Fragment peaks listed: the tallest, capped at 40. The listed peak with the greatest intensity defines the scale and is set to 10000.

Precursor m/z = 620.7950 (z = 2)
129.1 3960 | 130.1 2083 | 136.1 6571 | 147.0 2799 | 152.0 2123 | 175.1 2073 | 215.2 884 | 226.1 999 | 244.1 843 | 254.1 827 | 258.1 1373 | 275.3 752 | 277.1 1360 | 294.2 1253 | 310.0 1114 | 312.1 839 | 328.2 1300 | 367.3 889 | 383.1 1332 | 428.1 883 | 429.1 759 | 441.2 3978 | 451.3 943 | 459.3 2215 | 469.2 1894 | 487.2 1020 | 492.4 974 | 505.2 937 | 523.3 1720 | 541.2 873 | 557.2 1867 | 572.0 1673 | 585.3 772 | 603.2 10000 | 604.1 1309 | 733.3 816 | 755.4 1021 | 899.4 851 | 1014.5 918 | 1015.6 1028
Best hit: KDAS(+79.97)LEELQK
Conf.: 0.99
Elemental formula: C49H86N13O22P | Theoretical neutral mass: 1239.5748 Da | Precursor mass error: +0.5 ppm | Observed mass: 1239.575 Da | Stretches of unproven order: K1-D2, A3-L8
Ion assignments:
y1+	147.0
y2+	275.3
b2+	244.1
y1-H2O+	129.1
y2-NH3+	258.1
y8-H3PO4+	899.4
y9-H3PO4+	1014.5
b2-H2O+	226.1
b7-H3PO4+	755.4
parent-H3PO4++	572.0

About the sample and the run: Origin (species): Mus musculus. The mass spectrometer used for acquisition was Orbitrap Fusion Lumos. MS2 resolution: low (0.5 m/z tolerance).